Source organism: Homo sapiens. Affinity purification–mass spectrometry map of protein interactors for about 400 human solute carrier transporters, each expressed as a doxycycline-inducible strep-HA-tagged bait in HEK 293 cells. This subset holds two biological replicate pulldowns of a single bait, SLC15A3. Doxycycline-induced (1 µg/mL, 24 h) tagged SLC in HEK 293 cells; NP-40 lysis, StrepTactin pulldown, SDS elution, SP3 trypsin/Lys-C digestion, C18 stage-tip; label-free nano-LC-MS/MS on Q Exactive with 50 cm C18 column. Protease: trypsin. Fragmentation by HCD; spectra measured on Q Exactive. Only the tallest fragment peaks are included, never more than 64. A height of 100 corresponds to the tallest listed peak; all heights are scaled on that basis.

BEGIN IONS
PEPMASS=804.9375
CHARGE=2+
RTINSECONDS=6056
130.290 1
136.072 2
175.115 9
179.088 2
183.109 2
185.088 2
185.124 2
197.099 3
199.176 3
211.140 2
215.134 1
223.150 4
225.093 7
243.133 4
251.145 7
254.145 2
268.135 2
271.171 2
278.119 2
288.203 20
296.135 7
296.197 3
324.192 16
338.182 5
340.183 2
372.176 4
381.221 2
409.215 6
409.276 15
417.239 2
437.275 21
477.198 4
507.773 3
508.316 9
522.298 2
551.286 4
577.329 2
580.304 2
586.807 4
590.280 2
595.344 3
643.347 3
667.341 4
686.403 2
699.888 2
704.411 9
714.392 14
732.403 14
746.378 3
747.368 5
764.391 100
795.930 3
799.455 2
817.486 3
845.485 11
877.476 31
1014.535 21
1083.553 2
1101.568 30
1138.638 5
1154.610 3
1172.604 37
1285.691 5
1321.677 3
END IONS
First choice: [Gln->pyro-Glu]-QVLIASHLPSYELR 99%
Precursor error: -4.2 ppm | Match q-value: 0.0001 | Taxon: Homo sapiens | Neutral mass: 1607.860 Da
Peak identities:
764.391  y6
1172.604  y10
877.476  y7
1101.568  y9
1014.535  y8
437.275  b4
288.203  y2
324.192  b3
714.392  b7-H2O
732.403  b7
845.485  b8
508.316  b5
704.411  a7
296.135  internal ASH
338.182  internal SHL
1285.691  y11
747.368  y6-NH3
551.286  y9++
667.341  y5
243.133  internal EL
586.807  y10++
477.198  internal PSYE
643.347  y11++
296.197  a3
507.773  y8++
817.486  a8
595.344  b6
795.930  prec-H2O++
746.378  y6-H2O
1321.677  b12
1083.553  y9-H2O
590.280  internal PSYEL
580.304  y4
577.329  b6-H2O
699.888  y12++